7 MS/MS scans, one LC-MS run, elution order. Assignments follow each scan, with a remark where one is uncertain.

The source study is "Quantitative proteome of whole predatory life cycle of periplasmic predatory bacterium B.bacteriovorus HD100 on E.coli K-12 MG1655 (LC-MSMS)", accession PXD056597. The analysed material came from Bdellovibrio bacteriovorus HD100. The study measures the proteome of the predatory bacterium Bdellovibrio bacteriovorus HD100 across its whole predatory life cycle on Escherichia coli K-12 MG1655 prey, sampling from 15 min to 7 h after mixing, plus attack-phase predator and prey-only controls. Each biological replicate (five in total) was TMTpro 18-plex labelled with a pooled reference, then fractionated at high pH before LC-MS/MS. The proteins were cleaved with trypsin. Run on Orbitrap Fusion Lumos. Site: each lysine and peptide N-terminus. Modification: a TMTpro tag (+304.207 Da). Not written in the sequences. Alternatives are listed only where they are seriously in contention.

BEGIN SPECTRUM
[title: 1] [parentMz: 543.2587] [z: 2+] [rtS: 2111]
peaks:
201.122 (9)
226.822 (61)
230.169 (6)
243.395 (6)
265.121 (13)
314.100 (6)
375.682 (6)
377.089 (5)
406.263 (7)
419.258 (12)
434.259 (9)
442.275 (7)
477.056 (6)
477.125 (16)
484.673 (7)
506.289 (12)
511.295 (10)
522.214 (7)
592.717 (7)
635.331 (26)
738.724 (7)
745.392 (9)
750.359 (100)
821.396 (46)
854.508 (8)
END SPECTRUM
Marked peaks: 201.122 [y2-64], 265.121 [y2], 419.258 [b2], 506.289 [b3], 635.331 [b4], 750.359 [b5], 821.396 [b6]
What it could be:
1. GGSEDAM[Oxidation]V: high, 85%
Formula: C37[13C]7H73N9[15N]2O18S; Mass error: -0.3 ppm; Intensity explained: 53%; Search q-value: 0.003; Precursor neutral mass: 1084.503 Da

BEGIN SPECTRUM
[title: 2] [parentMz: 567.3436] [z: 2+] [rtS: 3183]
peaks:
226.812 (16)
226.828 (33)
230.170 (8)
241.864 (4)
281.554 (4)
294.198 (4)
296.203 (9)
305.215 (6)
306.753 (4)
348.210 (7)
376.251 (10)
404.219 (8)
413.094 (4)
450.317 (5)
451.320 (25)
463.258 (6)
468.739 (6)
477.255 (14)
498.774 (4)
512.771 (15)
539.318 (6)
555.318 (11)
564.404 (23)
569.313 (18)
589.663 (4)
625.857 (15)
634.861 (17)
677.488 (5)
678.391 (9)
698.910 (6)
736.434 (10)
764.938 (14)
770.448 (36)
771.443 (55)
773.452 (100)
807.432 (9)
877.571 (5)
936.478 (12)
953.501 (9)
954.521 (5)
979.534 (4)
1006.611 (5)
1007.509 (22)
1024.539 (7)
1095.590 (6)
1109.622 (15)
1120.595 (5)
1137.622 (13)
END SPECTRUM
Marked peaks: nothing assigned
What it could be: none found
Precursor neutral mass: 1132.673 Da
Seems to contain ions of: AYREEAIIK (3+, m/z 567.68): 451.320 [y1], 539.318 [b2], 564.404 [y2], 677.488 [y3], 877.571 [y5], 953.501 [b5], 1006.611 [y6], 1024.539 [b6], 1137.622 [b7]

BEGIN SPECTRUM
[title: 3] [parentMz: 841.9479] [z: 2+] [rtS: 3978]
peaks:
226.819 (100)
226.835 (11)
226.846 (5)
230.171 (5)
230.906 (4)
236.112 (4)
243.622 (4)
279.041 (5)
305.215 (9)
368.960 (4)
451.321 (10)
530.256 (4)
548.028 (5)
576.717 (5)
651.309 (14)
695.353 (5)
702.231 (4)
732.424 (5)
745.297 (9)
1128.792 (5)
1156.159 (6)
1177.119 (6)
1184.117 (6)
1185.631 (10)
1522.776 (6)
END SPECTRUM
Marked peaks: nothing assigned
What it could be: unknown
Precursor neutral mass: 1681.881 Da

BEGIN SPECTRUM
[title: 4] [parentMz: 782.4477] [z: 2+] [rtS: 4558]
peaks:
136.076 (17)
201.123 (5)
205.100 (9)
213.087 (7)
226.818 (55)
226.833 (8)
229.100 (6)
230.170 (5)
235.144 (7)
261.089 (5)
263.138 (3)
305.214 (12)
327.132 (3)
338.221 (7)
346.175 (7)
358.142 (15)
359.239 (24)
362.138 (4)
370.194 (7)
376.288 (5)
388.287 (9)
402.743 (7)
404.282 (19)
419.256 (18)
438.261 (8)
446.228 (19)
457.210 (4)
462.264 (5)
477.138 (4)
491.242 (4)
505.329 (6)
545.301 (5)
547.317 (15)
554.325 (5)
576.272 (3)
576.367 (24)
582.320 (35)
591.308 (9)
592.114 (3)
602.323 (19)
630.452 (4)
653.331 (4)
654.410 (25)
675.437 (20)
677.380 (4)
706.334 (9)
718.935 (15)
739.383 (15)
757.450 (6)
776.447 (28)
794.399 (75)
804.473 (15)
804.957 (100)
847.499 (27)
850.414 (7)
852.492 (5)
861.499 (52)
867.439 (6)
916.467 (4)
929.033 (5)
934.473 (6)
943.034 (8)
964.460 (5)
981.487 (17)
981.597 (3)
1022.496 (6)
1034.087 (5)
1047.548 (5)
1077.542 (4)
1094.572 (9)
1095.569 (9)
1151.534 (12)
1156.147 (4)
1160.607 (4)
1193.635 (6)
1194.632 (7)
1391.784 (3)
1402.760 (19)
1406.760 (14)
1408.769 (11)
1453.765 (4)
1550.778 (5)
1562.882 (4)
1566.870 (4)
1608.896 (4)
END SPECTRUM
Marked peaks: 305.214 [cleaved tag], 376.288 [a1], 404.282 [b1], 462.264 [y4], 591.308 [y5], 630.452 [b3], 706.334 [y6], 1047.548 [y9], 1160.607 [y10]
What it could be:
1. VLILDDESSLR: low, 60%
Precursor neutral mass: 1562.881 Da
Probably co-isolated: NYPDPMEVLNQHGADALR (3+, m/z 782.06): 359.239 [y3], 545.301 [y5], 582.320 [b2], 602.323 [y6], 739.383 [y7], 794.399 [b4], 867.439 [y8], 981.487 [y9], 1022.496 [b6], 1094.572 [y10], 1151.534 [b7], 1193.635 [y11], 1550.778 [y14]

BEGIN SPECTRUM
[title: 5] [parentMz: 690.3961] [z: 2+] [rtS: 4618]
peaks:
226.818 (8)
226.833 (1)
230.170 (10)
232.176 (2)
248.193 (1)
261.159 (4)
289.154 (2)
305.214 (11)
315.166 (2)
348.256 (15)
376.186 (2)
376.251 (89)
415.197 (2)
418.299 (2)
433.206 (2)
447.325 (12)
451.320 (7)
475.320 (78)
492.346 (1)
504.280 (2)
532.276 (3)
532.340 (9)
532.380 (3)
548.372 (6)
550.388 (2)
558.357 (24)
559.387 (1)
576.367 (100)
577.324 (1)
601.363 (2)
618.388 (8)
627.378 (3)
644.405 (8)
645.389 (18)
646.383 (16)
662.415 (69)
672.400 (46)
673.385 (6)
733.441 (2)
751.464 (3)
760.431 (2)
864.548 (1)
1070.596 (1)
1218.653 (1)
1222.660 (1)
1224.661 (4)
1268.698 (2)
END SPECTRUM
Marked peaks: nothing assigned
What it could be: no confident match
Precursor neutral mass: 1378.778 Da

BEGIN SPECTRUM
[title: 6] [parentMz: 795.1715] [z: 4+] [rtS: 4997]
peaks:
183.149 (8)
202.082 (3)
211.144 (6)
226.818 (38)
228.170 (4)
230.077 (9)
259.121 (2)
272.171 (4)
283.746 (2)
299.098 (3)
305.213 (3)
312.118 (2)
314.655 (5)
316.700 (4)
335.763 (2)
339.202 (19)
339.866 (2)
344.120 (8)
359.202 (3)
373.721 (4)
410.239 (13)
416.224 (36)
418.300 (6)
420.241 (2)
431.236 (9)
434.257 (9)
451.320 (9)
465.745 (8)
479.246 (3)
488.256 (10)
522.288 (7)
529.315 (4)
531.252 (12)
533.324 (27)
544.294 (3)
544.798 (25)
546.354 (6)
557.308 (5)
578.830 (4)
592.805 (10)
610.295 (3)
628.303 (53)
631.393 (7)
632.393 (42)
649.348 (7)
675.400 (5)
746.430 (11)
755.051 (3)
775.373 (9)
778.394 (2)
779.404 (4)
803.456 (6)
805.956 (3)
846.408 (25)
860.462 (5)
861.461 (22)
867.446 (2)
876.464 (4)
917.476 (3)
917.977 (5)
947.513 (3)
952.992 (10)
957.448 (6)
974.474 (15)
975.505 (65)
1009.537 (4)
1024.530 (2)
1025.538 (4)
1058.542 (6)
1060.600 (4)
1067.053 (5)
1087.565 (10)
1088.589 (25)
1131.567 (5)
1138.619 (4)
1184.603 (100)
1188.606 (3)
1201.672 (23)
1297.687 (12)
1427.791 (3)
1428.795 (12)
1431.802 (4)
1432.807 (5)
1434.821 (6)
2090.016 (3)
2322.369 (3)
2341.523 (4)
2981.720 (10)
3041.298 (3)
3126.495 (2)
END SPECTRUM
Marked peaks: 305.213 [cleaved tag], 418.300 [b1], 546.354 [b2], 675.400 [b3], 803.456 [b4], 917.476 [y12^2], 917.977 [y12^2 isotope], 952.992 [y13^2], 1009.537 [y14^2], 1058.542 [y15-17^2], 1067.053 [y15^2], 1131.567 [y16^2], 1427.791 [b10-18]
What it could be:
1. IQEQLEDIATSSNFFEEEKRR: high, 90%
Formula: C126[13C]14H223N33[15N]4O46; Mass error: -0.9 ppm; Intensity explained: 7%; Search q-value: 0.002; Species: Bdellovibrio bacteriovorus; Precursor neutral mass: 3176.657 Da

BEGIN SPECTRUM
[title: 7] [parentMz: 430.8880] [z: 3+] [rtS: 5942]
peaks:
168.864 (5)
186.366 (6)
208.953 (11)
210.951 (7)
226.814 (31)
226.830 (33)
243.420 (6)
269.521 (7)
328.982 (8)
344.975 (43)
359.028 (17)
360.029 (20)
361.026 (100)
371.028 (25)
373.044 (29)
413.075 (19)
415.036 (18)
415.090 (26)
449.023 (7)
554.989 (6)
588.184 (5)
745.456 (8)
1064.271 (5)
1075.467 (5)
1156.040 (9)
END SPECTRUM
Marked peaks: nothing assigned
What it could be: no confident match
Precursor neutral mass: 1289.642 Da